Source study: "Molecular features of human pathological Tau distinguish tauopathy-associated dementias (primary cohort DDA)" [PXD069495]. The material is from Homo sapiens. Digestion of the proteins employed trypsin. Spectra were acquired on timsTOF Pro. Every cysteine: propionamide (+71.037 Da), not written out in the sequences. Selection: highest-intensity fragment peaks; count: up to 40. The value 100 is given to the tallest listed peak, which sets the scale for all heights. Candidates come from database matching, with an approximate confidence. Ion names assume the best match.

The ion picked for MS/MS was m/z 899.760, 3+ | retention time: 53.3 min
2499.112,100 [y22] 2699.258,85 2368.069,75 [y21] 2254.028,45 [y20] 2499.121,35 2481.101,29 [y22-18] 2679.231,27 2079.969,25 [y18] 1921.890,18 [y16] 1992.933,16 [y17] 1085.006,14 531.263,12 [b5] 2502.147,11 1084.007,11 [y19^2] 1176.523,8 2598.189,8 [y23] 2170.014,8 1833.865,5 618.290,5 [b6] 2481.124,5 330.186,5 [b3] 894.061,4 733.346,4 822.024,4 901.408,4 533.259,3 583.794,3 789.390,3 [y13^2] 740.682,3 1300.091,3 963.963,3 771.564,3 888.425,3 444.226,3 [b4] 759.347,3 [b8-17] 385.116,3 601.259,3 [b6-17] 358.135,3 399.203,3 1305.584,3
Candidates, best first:
  VVMNSSSASQEIGDHQYTIICSEK: very likely, 90%
Mods: only the fixed ones
Chemical formula: C112H181N31O42S2
Explained intensity: 59%
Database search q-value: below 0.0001
Organism: Homo sapiens
Residues the ladder does not order: S9-E11, I12-K24